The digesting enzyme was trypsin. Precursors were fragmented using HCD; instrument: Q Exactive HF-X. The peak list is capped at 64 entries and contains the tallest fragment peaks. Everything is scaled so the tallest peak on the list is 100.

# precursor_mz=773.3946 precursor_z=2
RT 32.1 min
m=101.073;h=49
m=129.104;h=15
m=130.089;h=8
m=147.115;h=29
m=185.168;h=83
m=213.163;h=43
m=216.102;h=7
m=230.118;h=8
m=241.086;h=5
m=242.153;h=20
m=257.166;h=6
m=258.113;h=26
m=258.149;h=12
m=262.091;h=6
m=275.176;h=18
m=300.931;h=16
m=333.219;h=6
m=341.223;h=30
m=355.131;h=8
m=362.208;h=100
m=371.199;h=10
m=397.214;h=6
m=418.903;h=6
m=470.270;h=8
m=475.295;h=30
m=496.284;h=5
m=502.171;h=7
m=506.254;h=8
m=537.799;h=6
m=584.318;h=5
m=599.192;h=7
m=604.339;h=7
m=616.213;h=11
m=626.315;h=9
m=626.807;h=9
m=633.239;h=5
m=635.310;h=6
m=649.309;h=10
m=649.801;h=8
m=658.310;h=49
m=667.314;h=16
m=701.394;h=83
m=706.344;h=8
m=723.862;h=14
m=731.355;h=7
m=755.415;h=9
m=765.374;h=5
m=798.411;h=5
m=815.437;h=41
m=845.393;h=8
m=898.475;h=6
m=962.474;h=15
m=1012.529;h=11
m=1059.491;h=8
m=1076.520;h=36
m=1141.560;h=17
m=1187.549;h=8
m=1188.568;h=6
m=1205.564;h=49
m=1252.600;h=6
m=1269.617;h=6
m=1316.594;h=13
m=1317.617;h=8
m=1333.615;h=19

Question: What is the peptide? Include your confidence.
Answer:
* VLQENM(ox)NPELSQK, confident

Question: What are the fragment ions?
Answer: y3 = 362.208; a2 = 185.168; y6 = 701.394; y10 = 1205.564; y11-H2O(2+) = 658.310; immonium Q = 101.073; b2 = 213.163; y7 = 815.437; y9 = 1076.520; y4 = 475.295; b3 = 341.223; y1 = 147.115; internal-QE = 258.113; internal-LQ = 242.153; y11 = 1333.615; y2 = 275.176; y10-CH4SO = 1141.560; y11(2+) = 667.314; y8 = 962.474; y1-H2O = 129.104; y12(2+) = 723.862; y11-NH3 = 1316.594; y2-NH3 = 258.149; internal-LQE = 371.199; internal-QE-CO = 230.118; y1-NH3 = 130.089; b7 = 845.393; y10-H2O = 1187.549; b4 = 470.270; y9-NH3 = 1059.491; b6 = 731.355; internal-SQ = 216.102; y5 = 604.339; y8-CH4SO = 898.475; y11-CH4SO = 1269.617; y2-H2O = 257.166; internal-NM(ox) = 262.091; b5 = 584.318; y7-NH3 = 798.411